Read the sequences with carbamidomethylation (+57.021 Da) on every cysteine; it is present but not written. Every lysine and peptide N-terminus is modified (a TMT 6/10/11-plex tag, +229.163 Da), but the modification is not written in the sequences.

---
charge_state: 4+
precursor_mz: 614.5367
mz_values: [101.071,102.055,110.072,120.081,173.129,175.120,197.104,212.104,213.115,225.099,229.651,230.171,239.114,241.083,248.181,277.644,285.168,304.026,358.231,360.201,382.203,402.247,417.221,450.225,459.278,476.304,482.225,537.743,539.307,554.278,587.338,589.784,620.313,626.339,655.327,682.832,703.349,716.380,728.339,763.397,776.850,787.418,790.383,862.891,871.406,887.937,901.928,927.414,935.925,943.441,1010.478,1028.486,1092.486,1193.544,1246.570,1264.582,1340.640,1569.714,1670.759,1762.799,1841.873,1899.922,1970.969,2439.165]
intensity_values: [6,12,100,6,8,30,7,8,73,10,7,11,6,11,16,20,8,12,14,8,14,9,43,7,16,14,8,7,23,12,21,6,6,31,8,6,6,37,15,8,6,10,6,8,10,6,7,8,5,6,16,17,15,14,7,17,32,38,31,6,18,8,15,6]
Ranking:
1. DSSTM(ox)SHTVAGGGSGDHSHQVR (0.90)
Chemical formula: C94[13C]4H156N33[15N]O38S
Theoretical neutral mass: 2454.1145 Da
Matched intensity: 33%
Bonds covered: 9 of 21
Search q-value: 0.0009
Source protein: Protein kinase C iota type (PRKCI, P41743)
Location: 6-27
Order not fixed by the main ion series: D1-T4, M5-T8, G11-D16, Q20-V21
Assigned peaks:
m/z 175.120: y1+
m/z 402.247: y3+
m/z 539.307: y4+
m/z 626.339: y5+
m/z 763.397: y6+
m/z 382.203: y6++
m/z 1193.544: y12+
m/z 1264.582: y13+
m/z 620.313: b4+
m/z 1092.486: b8+
m/z 1246.570: y13-H2O+
m/z 703.349: b5-CH4SO+
m/z 790.383: b6-CH4SO+
m/z 1028.486: b8-CH4SO+
m/z 537.743: b8-H2O++
m/z 101.071: Q immonium
m/z 110.072: H immonium
m/z 230.171: whole tag

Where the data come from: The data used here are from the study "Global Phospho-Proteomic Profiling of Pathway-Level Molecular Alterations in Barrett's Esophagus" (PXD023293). organism=Homo sapiens. Conditions of this sample: material: esophageal biopsy; multiplexed: Barrett's esophagus, paired adjacent normal and non-Barrett's control biopsies. Digestion: trypsin. MS instrument: Q Exactive HF-X. Where isotope peaks gave a fragment's charge, it was converted to its singly charged m/z.